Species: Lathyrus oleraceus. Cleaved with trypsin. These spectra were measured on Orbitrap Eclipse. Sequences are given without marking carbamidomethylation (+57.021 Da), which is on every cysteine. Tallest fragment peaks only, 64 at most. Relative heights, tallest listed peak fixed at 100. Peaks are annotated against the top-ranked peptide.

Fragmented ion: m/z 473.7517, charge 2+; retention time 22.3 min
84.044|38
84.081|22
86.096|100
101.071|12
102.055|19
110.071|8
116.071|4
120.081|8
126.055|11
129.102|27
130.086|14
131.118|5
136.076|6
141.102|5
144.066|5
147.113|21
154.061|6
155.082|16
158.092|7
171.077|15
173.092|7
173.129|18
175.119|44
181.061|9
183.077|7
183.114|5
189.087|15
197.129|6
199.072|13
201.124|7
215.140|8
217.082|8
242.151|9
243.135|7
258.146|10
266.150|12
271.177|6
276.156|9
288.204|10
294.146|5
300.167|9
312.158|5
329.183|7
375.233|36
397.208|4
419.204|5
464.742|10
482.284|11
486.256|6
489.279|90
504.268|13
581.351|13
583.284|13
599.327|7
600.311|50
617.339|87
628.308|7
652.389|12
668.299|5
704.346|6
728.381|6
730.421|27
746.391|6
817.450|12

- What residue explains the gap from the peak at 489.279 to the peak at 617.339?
  Spacing 128.060 -> glutamine (Q), residue mass 128.059.

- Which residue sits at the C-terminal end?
  R, that is, arginine.

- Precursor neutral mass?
  945.489 Da, calculated as (m/z − 1.00728) × 2.

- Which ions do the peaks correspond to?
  {"y1": 175.119, "y2": 288.204, "y3": 375.233, "y4": 489.279, "y5": 617.339, "y6": 730.421, "y7": 817.450, "b2": 217.082, "y1-NH3": 158.092, "y2-NH3": 271.177, "y5-H2O": 599.327, "y5-NH3": 600.311, "y5-H2O^2": 300.167, "b2-H2O": 199.072, "b3-H2O": 312.158, "a1": 102.055, "a2": 189.087, "precursor-H2O^2": 464.742, "internal SL-CO": 173.129, "internal SL-H2O": 183.114, "internal SL": 201.124, "internal LQ": 242.151, "internal SLQ": 329.183, "immonium E-H2O": 84.044, "immonium L/I": 86.096, "immonium Q": 101.071}

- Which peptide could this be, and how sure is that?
  ESLQNSLR, probability 99%
Apparently also in the isolation window: APGGPSSNVAVAHVR, charge 3, m/z 473.59; its peaks: y4 482.284, y5 581.351, y6 652.389, b8 668.299